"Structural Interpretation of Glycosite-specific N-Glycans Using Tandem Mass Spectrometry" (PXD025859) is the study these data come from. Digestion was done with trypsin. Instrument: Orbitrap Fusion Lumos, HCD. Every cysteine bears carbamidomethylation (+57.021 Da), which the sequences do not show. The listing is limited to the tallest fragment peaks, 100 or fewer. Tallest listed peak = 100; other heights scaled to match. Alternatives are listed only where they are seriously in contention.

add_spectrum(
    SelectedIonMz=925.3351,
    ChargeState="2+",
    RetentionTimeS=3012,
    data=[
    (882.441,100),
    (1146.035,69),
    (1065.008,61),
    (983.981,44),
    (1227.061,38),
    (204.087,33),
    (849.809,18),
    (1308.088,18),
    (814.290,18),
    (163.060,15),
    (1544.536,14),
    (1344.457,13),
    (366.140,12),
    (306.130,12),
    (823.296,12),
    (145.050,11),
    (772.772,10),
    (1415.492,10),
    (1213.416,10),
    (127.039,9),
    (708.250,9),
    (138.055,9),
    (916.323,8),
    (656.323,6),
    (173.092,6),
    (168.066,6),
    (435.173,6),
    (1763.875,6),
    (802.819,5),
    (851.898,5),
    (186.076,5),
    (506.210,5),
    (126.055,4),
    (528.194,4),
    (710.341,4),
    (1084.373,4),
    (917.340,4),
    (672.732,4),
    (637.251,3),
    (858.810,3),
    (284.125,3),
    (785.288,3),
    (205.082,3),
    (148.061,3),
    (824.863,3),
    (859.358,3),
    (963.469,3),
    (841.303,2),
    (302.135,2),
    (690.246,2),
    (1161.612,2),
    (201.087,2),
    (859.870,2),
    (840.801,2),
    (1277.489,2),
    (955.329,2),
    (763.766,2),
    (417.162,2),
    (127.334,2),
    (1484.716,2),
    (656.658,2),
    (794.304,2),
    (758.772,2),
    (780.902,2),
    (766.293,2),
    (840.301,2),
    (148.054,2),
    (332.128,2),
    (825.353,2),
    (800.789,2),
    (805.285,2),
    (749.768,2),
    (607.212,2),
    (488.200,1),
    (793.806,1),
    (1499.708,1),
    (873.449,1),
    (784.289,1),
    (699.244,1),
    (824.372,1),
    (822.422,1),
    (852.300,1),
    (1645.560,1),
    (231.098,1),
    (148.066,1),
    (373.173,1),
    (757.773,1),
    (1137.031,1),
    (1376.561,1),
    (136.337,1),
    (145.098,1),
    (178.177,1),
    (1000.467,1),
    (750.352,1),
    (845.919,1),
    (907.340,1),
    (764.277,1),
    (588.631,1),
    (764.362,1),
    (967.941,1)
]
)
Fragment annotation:
mz,ion
205.082,y2+ +AD
306.130,y3+ +T
435.173,y4+ +E
506.210,y5+ +A
637.251,y6+ +M
766.293,y7+ +E
840.301,b7+
955.329,b8+ +D
1084.373,b9+ +E
1213.416,b10+ +E
607.212,b10++
1344.457,b11+ +M
672.732,b11++
1415.492,b12+ +A
708.250,b12++
1544.536,b13+ +E
772.772,b13++
823.296,b14++ +T
858.810,b15++ +A
417.162,y4-H2O+
488.200,y5-H2O+
699.244,b12-H2O++
763.766,b13-H2O++
814.290,b14-H2O++
849.809,b15-H2O++
916.323,prec-H2O++
284.125,internal AET-H2O
302.135,internal AET
332.128,internal EMA
373.173,internal AETA
First choice: DLHDDDEDEEMAETAD, 99%
Calculated monoisotopic mass: 1848.6480 Da; Precursor mass error: +4.2 ppm; Intensity explained: 25%; Bonds covered: 9 of 15; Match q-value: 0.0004; Observed mass: 1848.656 Da; Termini: one end was not made by the enzyme